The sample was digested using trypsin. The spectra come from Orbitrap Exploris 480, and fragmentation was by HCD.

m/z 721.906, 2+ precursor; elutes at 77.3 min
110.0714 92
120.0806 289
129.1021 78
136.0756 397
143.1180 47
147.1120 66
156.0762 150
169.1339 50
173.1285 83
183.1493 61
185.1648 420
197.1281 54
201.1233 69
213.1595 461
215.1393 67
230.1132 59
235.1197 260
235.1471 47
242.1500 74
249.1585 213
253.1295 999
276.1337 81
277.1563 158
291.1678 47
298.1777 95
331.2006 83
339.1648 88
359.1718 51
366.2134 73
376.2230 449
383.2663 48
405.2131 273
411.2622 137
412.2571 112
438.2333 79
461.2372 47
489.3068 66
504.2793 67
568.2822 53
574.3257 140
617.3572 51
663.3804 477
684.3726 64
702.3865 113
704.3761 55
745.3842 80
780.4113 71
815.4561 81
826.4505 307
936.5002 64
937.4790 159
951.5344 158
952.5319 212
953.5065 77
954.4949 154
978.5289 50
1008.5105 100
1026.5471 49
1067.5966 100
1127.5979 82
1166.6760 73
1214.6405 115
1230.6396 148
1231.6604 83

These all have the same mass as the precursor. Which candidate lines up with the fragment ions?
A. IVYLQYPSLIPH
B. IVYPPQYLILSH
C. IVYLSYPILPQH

A; IVYLQYPSLIPH.

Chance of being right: 99%
Interpreted peaks:
mz,ion
110.0714,Imm-H
136.0756,Imm-Y
156.0762,y1
173.1285,internal-SL-CO
185.1648,a2
201.1233,internal-SL
213.1595,b2
235.1197,y2-H2O
242.1500,internal-LQ
249.1585,internal-YL-CO
253.1295,y2
277.1563,internal-YL
298.1777,internal-PSL
366.2134,y3
376.2230,b3
405.2131,internal-YLQ
411.2622,internal-PSLI
461.2372,internal-YPSL
489.3068,b4
504.2793,internal-VYLQ
617.3572,b5
663.3804,y6
826.4505,y7
936.5002,y8-H2O
937.4790,y8-NH3
954.4949,y8
1067.5966,y9
1230.6396,y10